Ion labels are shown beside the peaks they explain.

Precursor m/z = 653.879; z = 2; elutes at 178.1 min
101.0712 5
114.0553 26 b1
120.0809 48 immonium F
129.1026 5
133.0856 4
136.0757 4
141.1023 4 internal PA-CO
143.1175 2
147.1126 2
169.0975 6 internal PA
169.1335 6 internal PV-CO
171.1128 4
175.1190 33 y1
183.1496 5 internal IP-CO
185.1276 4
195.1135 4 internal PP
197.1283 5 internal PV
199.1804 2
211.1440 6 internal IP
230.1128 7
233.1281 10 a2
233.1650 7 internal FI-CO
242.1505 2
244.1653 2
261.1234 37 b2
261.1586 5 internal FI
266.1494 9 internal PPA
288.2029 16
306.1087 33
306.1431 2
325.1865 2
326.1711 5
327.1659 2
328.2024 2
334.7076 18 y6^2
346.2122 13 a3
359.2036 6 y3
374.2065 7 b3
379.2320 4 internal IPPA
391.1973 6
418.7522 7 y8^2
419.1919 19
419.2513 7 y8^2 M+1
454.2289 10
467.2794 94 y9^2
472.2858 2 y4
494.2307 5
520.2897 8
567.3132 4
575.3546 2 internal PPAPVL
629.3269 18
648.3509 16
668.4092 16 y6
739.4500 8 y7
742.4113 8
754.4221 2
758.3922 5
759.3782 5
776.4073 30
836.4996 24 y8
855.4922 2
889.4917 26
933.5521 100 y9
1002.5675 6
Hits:
#1 [Acetyl]-AFIPPAPVLPSR: 99%
Mods: acetylation on the N-terminus
Calculated mass: 1305.7445 Da
Intensity explained: 65%
Protein match: Spondin-2 (SPON2, Q9BUD6)
Protein positions: 250-261
Taxon: Homo sapiens
Measured neutral mass: 1305.743 Da

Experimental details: Organism(s): Homo sapiens. Recorded for this sample: material: prostate tissue, FFPE radical prostatectomy; method: Super-SILAC spike-in standard, Q Exactive; extract: whole cell protein extract, FASP digest, SAX fractionation. Digest: trypsin. The peptide ions were fragmented by HCD.